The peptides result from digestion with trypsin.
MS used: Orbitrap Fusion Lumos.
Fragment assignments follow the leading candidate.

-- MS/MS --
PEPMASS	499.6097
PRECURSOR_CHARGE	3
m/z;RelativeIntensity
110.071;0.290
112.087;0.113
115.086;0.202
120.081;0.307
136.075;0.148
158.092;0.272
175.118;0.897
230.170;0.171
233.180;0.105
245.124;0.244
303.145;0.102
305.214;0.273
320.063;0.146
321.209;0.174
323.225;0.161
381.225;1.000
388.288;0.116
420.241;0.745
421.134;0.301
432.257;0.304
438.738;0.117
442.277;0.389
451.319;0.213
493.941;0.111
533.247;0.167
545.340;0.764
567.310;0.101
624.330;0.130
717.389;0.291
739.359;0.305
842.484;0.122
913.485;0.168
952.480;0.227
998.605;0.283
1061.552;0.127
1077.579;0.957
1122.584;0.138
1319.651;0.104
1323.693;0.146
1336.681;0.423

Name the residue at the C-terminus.
Arginine (R).

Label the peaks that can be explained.
imm R-NH3 = 112.09, imm F = 120.08, y1-NH3+ = 158.09, y1+ = 175.12, y2-NH3+ = 245.12, whole tag = 305.21, b1+ = 420.24, y4+ = 432.26, y5+ = 545.34, b2+ = 567.31, b3+ = 624.33, y7+ = 717.39, y9-NH3+ = 913.49, b6+ = 952.48, y10+ = 1077.58, b8+ = 1122.58

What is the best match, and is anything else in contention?
[TMTpro]-DFGRGDIGLSR
Reliability: confident, 99%
Could also be: none found

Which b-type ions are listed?
b1, b2, b3, b6 and b8.

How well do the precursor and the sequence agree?
The theoretical value, m/z 499.6095, yields a relative error of +0.3 ppm.

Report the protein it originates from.
Myelin expression factor 2 (Myef2, Q8C854), residues 407 to 417.